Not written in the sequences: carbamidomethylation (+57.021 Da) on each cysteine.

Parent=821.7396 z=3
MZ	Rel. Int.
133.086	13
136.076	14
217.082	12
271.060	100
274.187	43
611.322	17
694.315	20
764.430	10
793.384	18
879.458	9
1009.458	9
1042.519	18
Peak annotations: y2 +VR (274.187) | y6 (764.430) | y7 +D (879.458) | y8 +Y (1042.519) | b7 (694.315) | b8 +V (793.384) | b10 +SE (1009.458) | int. SE (217.082) | imm(Y) (136.076)
Candidates:
- HSAPTEAVSEIDALYDVYLDVR, 90%
Mods: none
Formula: C109H167N27O38
Monoisotopic mass: 2462.1965 Da
Error: +0.2 ppm
Share of listed intensity explained: 54%
Bonds covered: 7 of 21
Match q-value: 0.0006
Neutral mass: 2462.197 Da
Order not shown by the fragments: H1-A7, S9-E10, I11-L14, V17-D20, V21-R22

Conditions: The analysed material came from Rattus norvegicus. Sample conditions: method: nanoLC-MS/MS, data-dependent acquisition, label-free. The protease here was trypsin.